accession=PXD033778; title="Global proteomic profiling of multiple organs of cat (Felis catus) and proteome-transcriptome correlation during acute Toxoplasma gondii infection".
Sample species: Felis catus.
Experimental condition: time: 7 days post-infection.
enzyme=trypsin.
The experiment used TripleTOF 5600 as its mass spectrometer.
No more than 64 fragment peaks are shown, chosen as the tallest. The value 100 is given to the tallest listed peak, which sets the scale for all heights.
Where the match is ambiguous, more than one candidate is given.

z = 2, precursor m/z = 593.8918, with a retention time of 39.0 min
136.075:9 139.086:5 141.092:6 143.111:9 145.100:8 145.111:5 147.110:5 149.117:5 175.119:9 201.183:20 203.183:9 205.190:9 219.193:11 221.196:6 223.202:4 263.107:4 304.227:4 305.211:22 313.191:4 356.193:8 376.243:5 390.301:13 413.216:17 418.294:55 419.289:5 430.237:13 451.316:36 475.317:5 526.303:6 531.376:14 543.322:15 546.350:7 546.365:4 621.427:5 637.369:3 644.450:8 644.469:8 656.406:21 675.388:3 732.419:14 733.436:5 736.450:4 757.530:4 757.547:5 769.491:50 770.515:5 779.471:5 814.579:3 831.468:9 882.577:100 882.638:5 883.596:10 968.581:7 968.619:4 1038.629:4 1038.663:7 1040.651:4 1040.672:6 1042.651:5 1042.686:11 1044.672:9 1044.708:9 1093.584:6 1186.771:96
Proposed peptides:
- (+304.21)-ILLLGPTR (0.99)
PTMs: an iTRAQ 8-plex tag on the N-terminus; Monoisotopic mass: 1185.7752 Da; Error: -5.2 ppm; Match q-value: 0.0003; Protein: TLDc domain-containing protein (IFI44, A0ABI7XJS9); Position in protein: 188-195; Measured neutral mass: 1185.769 Da
Explained peaks:
136.075 9 ?
139.086 5 ?
141.092 6 ?
143.111 9 ?
145.100 8 ?
145.111 5 ?
147.110 5 ?
149.117 5 ?
175.119 9 y1
201.183 20 ?
203.183 9 ?
205.190 9 ?
219.193 11 ?
221.196 6 ?
223.202 4 ?
263.107 4 ?
304.227 4 ?
305.211 22 cleaved tag
313.191 4 ?
356.193 8 y3-NH3
376.243 5 y7-H2O²⁺
390.301 13 a1
413.216 17 y4-NH3
418.294 55 b1
419.289 5 ?
430.237 13 y4
451.316 36 ?
475.317 5 ?
526.303 6 y5-NH3
531.376 14 b2
543.322 15 y5
546.350 7 ?
546.365 4 ?
621.427 5 ?
637.369 3 ?
644.450 8 ?
644.469 8 b3
656.406 21 y6
675.388 3 ?
732.419 14 ?
733.436 5 ?
736.450 4 ?
757.530 4 ?
757.547 5 b4
769.491 50 y7
770.515 5 ?
779.471 5 ?
814.579 3 ?
831.468 9 ?
882.577 100 ?
882.638 5 ?
883.596 10 ?
968.581 7 ?
968.619 4 ?
1038.629 4 ?
1038.663 7 ?
1040.651 4 ?
1040.672 6 ?
1042.651 5 ?
1042.686 11 ?
1044.672 9 ?
1044.708 9 ?
1093.584 6 ?
1186.771 96 p